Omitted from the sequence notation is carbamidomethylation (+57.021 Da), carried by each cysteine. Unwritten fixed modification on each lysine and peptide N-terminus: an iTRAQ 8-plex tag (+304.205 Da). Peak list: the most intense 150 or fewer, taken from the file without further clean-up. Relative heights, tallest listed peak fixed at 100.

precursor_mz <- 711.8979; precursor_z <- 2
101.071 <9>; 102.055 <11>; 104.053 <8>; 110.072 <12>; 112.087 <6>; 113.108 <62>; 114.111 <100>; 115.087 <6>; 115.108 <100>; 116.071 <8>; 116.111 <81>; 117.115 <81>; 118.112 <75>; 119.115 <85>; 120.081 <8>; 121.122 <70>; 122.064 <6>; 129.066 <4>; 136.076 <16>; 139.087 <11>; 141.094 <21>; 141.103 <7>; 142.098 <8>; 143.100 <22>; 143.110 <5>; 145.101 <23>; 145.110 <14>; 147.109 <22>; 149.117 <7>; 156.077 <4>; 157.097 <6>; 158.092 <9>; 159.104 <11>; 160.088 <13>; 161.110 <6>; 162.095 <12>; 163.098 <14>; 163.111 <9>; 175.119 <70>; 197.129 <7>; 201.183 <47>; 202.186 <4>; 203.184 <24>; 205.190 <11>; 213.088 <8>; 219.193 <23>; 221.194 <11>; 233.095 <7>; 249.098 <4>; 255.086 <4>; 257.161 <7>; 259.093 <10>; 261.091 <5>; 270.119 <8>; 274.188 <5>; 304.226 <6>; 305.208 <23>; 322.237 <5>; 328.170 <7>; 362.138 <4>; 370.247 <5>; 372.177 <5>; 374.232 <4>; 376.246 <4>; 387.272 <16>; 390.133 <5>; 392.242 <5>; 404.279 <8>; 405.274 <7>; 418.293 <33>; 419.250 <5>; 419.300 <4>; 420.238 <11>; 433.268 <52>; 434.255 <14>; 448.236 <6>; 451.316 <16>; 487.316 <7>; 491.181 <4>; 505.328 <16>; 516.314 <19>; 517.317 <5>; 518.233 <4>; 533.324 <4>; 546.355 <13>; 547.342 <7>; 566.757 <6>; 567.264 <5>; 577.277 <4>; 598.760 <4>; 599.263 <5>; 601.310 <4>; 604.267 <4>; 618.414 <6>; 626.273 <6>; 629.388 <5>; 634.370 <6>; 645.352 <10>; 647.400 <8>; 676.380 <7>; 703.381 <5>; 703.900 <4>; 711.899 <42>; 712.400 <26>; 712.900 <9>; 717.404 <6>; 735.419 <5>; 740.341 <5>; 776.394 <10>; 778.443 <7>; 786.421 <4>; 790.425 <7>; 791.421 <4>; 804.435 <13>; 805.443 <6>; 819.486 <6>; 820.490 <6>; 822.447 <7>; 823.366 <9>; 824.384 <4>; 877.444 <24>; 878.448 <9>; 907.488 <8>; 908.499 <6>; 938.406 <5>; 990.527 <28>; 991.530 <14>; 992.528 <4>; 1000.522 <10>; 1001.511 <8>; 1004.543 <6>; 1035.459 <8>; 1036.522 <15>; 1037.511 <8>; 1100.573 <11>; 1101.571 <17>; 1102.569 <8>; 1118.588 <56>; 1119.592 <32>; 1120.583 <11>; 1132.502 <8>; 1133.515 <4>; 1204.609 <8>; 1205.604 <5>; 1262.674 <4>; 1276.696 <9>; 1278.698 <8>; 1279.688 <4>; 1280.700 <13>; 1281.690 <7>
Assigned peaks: 175.119 [y(1) +R], 274.188 [y(2) +V], 387.272 [y(3) +L], 516.314 [y(4) +E], 645.352 [y(5) +E], 776.394 [y(6) +M], 877.444 [y(7) +T], 990.527 [y(8) +I], 433.268 [b(1) +Q], 546.355 [b(2) +I], 647.400 [b(3) +T], 778.443 [b(4) +M], 907.488 [b(5) +E], 1036.522 [b(6) +E], 158.092 [y(1)-NH3], 257.161 [y(2)-NH3], 370.247 [y(3)-NH3], 629.388 [b(3)-H2O], 405.274 [a(1)], 703.381 [parent-NH3^2], 711.899 [parent^2], 362.138 [int TME], 372.177 [int EEL], 390.133 [int MEE], 491.181 [int TMEE], 101.071 [Q immonium], 102.055 [E immonium], 104.053 [M immonium], 112.087 [R-NH3 immonium], 113.108 [reporter], 114.111 [reporter], 115.108 [reporter], 116.111 [reporter], 117.115 [reporter], 118.112 [reporter], 119.115 [reporter], 121.122 [reporter], 517.317 [y(4)+i], 712.400 [parent^2+i], 712.900 [parent^2+2i], 878.448 [y(7)+i], 908.499 [b(5)+i], 991.530 [y(8)+i], 992.528 [y(8)+2i]
First choice: QITMEELVR, very high
Modified residues: only the fixed ones; Chemical formula: C54[13C]7H107N16[15N]O19S; Calculated monoisotopic mass: 1421.7855 Da; Matched intensity: 53%; Bond coverage: 8 of 8; Source protein: Plectin (PLEC, Q15149); Residues: 4028-4036
Likely co-fragmented peptide: ISETSLPPDM[Oxidation]YECLR/3 at m/z 711.02, with 448.236 [y(3)], 505.328 [b(2)], 577.277 [y(4)], 634.370 [b(3)], 735.419 [b(4)], 740.341 [y(5)], 822.447 [b(5)]

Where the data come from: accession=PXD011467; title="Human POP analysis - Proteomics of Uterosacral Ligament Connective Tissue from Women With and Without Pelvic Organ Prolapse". Derived from Homo sapiens. Sample details: material: uterosacral ligament connective tissue. Enzymatic digestion was performed using trypsin. Mass spectrometer: Q Exactive.